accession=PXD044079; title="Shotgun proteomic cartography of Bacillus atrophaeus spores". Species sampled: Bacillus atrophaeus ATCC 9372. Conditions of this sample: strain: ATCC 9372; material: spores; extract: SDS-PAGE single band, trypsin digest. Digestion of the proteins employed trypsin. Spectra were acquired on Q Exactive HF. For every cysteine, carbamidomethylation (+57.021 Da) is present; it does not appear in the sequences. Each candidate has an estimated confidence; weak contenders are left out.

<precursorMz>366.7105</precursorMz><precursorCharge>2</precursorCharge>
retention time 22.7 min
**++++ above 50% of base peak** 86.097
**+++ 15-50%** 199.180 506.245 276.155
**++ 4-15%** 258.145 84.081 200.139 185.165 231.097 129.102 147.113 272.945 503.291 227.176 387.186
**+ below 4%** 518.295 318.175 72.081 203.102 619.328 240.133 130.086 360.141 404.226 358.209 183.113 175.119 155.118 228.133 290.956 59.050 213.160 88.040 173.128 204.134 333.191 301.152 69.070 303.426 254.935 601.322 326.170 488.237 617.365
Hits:
  LSGGSRR (prob. 80%)
  something else (prob. 20%)
Marked peaks: immonium L/I = 86.097, b3 = 258.145, y6 = 619.328, b3-H2O = 240.133, b2-H2O = 183.113, y1 = 175.119, a2 = 173.128, y6-H2O = 601.322